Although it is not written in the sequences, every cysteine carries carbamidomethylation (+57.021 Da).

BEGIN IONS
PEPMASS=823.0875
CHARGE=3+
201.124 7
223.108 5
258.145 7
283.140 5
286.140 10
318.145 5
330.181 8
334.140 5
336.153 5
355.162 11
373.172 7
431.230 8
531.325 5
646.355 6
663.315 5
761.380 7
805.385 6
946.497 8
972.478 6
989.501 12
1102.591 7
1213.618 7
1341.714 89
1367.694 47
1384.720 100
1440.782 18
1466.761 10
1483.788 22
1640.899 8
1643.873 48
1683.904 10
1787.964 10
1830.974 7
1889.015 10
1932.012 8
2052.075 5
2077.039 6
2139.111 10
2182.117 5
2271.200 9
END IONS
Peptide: DGISYTFSIVPNALGK(+43.01)DDEVRK - 0.90
Chemical formula: C108H171N29O37; Calculated monoisotopic mass: 2466.2391 Da; Precursor error: +0.6 ppm; Intensity explained: 54%; Observed mass: 2466.241 Da; Residues the ladder does not order: D1-I3, S8-I9, P11-A13, G15-K16, E19-K22
Interpreted peaks: 531.325 [y4] | 646.355 [y5] | 761.380 [y6] | 989.501 [y8] | 1102.591 [y9] | 1384.720 [y12] | 1483.788 [y13] | 1683.904 [y15] | 1830.974 [y16] | 1932.012 [y17] | 2182.117 [y19] | 286.140 [b3] | 373.172 [b4] | 972.478 [y8-NH3] | 1367.694 [y12-NH3] | 1466.761 [y13-NH3] | 355.162 [b4-H2O] | 258.145 [a3] | 201.124 [int(IS)] | 283.140 [int(PNA)] | 318.145 [int(TFS-H2O)] | 336.153 [int(TFS)]

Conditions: Sample: Enterobacter cloacae. Experimental condition: strain: ATCC 23355; material: cell lysate; extract: streptavidin enrichment of click-labelled proteins. Enzymatic digestion was performed using trypsin. Instrument: Q Exactive Plus. These are deconvoluted peaks, so an ion of higher charge, the precursor included, can appear at its 1+ m/z.